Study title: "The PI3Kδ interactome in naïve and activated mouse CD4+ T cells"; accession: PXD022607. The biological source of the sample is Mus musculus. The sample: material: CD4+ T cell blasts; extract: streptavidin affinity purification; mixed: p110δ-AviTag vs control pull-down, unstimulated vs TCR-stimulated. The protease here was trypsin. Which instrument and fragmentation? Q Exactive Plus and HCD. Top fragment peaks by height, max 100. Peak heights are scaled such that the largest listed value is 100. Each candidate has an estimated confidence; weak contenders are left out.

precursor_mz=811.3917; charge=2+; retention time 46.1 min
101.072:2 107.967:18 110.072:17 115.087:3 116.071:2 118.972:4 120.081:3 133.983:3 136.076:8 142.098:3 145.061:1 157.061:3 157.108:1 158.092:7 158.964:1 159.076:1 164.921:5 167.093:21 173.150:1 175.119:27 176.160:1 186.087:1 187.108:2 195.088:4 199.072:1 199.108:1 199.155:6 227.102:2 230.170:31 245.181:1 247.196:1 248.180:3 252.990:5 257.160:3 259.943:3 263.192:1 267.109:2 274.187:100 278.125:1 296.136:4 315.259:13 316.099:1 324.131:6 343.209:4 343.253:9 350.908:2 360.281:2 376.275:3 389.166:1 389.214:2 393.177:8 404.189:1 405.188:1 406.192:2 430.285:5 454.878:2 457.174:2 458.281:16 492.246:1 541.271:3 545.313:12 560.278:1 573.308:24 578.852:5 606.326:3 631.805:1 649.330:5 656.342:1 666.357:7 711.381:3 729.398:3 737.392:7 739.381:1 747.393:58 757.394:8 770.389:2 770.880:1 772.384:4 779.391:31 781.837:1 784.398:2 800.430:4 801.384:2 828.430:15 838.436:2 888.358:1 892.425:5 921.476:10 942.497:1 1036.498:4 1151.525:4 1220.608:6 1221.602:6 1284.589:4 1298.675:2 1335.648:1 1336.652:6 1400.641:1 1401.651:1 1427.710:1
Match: (+229.16)-IDDM(+15.99)TAPPM(+15.99)DVR, probability 0.99
Modified residues: a TMT 6/10/11-plex tag on the N-terminus, oxidation on M4 and oxidation on M9
Formula: C64[13C]4H113N16[15N]O24S2
Matched intensity: 51%
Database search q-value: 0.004
Residues the ladder does not order: M4-T5, P7-M9
Marked peaks:
- 274.187: y(2)+
- 779.391: p-CH4SO++
- 230.170: whole tag
- 175.119: y(1)+
- 573.308: b(3)+
- 458.281: b(2)+
- 828.430: b(6)-CH4SO+
- 315.259: a(1)+
- 545.313: a(3)+
- 343.253: b(1)+
- 757.394: b(5)-CH4SO+
- 737.392: y(7)-CH4SO+
- 666.357: y(6)-CH4SO+
- 158.092: y(1)-NH3+
- 892.425: b(6)+
- 430.285: a(2)+
- 1284.589: b(10)-CH4SO+
- 257.160: y(2)-NH3+
- 801.384: y(7)+
- 389.214: y(3)+
- 838.436: y(8)-CH4SO+
- 457.174: int. PPM(+15.99)D
- 656.342: b(4)-CH4SO+
- 157.108: y(1)-H2O+